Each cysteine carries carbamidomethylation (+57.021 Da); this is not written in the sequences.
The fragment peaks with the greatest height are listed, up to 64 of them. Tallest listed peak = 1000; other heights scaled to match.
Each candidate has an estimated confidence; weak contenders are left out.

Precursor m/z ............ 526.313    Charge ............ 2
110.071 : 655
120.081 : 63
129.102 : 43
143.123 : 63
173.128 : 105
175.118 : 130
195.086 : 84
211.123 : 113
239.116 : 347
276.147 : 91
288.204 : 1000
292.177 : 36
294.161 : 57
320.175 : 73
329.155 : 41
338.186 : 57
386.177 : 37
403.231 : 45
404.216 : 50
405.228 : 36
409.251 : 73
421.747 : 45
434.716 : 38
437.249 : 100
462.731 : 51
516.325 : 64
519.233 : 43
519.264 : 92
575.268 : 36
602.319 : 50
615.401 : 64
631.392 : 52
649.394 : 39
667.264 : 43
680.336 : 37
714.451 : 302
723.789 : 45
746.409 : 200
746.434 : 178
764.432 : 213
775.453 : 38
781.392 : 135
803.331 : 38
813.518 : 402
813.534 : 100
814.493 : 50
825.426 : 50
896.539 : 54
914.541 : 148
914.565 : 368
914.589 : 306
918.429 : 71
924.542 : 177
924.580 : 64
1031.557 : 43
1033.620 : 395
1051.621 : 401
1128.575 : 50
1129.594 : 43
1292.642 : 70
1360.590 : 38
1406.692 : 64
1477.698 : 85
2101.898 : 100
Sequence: HTVVVLDLR (firm)
Formula: C47H82N14O13 | Explained intensity: 54% | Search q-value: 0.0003 | Organism: Pan troglodytes
Fragment assignments:
  288.204 y2
  110.071 imm(H)
  813.518 y7
  1051.621 parent
  914.565 y8
  239.116 b2
  714.451 y6
  764.432 b7
  746.409 b7-H2O
  175.118 y1
  437.249 b4
  320.175 b3-H2O
  338.186 b3
  631.392 b6-H2O
  403.231 y3
  649.394 b6

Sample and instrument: Species listed for the study: Pan troglodytes and Pongo pygmaeus. Sample conditions: material: seminal plasma. For digestion, trypsin was used. The instrument in this experiment was Orbitrap Fusion.